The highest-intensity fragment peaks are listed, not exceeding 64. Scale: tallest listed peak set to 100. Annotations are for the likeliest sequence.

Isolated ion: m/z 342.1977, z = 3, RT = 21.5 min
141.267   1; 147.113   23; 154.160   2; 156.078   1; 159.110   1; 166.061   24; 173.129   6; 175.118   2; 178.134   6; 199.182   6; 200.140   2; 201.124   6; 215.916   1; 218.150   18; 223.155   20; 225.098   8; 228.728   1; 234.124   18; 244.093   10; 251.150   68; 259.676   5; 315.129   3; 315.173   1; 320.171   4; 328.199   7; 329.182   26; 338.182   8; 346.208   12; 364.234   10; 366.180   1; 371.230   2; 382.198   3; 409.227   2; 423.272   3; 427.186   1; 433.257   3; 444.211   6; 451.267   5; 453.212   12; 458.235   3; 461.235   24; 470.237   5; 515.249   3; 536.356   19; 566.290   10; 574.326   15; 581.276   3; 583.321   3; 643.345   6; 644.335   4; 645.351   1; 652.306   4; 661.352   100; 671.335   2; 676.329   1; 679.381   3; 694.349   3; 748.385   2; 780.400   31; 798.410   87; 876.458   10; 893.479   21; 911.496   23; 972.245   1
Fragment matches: 147.113 (y1 +K), 218.150 (y2 +A), 346.208 (y3 +Q), 461.235 (y4 +D), 661.352 (y6 +SL), 798.410 (y7 +H), 911.496 (y8 +L), 364.234 (b3 +LLH), 451.267 (b4 +S), 679.381 (b6 +LD), 200.140 (y2-H2O), 201.124 (y2-NH3), 328.199 (y3-H2O), 329.182 (y3-NH3), 444.211 (y4-NH3), 643.345 (y6-H2O), 780.400 (y7-H2O), 893.479 (y8-H2O), 433.257 (b4-H2O), 199.182 (a2), 423.272 (a4), 223.155 (LH-CO internal), 225.098 (HS internal), 244.093 (DQ internal), 251.150 (LH internal), 315.129 (DQA internal), 320.171 (LHS-H2O internal), 338.182 (LHS internal), 453.212 (HSLD internal)
Peptide call: LLHSLDQAK
Assignment confidence: near certain
PTMs: none; Molecular formula: C45H77N13O14; Calculated monoisotopic mass: 1023.5713 Da; Precursor mass error: -0.0 ppm; Explained intensity: 77%; Protein match: Laminin subunit alpha-5 (LAMA5, O15230); Protein positions: 2443-2451; Precursor neutral mass: 1023.571 Da

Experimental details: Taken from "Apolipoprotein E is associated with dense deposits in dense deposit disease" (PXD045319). Sampled organism(s): Homo sapiens. Recorded for this sample: material: laser-microdissected glomeruli (FFPE kidney biopsy); clinical group: dense deposit disease. The proteins underwent trypsin digestion.